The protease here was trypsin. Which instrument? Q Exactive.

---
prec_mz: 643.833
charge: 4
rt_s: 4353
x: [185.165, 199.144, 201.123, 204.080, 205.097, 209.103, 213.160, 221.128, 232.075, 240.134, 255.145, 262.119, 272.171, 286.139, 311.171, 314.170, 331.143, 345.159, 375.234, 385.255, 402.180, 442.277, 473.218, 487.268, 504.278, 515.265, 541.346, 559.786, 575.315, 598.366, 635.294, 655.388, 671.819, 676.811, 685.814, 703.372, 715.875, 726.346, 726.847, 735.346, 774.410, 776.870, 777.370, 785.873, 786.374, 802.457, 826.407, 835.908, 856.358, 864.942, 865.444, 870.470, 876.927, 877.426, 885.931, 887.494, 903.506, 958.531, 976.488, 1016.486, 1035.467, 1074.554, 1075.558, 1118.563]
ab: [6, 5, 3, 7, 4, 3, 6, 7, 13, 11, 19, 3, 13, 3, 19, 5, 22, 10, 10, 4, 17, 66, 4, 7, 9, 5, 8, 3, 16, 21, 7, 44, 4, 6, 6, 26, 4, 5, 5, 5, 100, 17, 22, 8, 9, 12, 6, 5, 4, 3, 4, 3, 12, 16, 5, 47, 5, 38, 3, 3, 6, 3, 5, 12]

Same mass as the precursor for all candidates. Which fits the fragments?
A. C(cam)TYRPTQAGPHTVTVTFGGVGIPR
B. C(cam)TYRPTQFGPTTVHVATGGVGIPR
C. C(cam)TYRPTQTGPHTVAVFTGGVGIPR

A fits best. The number of matched b and y ions is 15 for A, 7 for B and 9 for C.

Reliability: 99%
Matched peaks: y_4 (442.277) | y_7 (655.388) | b_5-NH3 2+ (331.143) | b_14-H2O 2+ isotope (777.370) | y_6 (598.366) | y_2-NH3 (255.145) | b_14-H2O 2+ (776.870) | b_16-NH3 2+ (877.426) | y_2 (272.171) | y_8 (802.457) | b_16-H2O 2+ (876.927) | b_14 2+ isotope (786.374) | b_14 2+ (785.873) | y_5 (541.346) | b_11 2+ (635.294) | b_15-H2O 2+ (826.407) | b_12 2+ (685.814) | b_9 (1035.467) | b_12-H2O 2+ (676.811) | b_13-H2O 2+ isotope (726.847) | b_13 2+ (735.346) | b_16 2+ (885.931) | b_13-H2O 2+ (726.346) | y_9 (903.506) | y_3 (385.255) | int(FG) (205.097) | int(FGG) (262.119) | b_19 2+ (1016.486) | int(TV) (201.123)